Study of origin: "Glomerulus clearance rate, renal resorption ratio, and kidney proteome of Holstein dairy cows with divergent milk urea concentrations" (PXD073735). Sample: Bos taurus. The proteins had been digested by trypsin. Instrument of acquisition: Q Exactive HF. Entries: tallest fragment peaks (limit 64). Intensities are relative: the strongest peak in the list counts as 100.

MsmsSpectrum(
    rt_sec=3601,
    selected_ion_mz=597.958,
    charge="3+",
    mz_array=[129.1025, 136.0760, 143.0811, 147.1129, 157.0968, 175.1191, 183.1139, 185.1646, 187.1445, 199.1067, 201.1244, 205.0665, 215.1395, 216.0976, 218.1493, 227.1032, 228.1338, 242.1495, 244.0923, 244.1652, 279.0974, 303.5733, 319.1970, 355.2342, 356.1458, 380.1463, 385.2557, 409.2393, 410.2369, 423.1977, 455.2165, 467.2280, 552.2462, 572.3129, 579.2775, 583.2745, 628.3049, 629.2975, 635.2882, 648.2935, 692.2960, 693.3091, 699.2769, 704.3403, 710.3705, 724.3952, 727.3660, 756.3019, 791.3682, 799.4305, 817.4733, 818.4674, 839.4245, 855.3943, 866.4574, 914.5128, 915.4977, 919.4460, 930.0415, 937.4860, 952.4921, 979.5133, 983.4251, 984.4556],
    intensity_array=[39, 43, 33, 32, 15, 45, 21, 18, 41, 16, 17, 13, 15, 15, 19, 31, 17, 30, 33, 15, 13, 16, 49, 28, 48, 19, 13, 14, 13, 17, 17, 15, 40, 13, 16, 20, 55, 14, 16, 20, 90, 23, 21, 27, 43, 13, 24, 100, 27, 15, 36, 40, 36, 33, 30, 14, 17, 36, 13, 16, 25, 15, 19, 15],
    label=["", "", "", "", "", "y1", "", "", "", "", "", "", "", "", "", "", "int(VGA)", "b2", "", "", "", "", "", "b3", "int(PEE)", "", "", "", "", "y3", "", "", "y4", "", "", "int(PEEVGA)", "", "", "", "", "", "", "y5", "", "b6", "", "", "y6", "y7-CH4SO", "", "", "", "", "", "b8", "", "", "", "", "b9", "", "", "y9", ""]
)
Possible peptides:
* QLLPEEVGAVGM[+15.9949]ETM[+15.9949]R - 0.99
Share of listed intensity explained: 30%; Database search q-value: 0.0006; From protein: Probable D-lactate dehydrogenase, mitochondrial (LDHD, A0AAA9SMC1); Residues: 477-492; Precursor neutral mass: 1790.852 Da; Order taken from the database: Q1-L2, P4-E6, T14-M15